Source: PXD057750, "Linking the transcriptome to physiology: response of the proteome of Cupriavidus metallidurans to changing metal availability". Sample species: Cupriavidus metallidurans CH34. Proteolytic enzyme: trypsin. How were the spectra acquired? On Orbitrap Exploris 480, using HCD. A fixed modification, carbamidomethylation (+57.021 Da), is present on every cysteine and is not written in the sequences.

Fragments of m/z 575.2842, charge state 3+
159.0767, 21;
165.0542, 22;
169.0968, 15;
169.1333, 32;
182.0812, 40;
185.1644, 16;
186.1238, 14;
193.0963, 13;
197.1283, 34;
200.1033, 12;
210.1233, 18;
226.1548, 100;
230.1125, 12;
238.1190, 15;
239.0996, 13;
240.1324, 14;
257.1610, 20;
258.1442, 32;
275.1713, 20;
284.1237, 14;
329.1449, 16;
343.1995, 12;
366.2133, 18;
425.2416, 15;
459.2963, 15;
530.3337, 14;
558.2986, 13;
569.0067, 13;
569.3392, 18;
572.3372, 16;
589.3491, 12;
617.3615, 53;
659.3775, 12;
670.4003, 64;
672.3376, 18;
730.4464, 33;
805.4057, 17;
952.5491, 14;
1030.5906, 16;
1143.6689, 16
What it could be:
1. LGDIGHAIQTHAEAAGY | possible
Observed mass: 1722.831 Da
Explained peaks: 182.0812: y1, 239.0996: y2, 258.1442: a3, 672.3376: b13++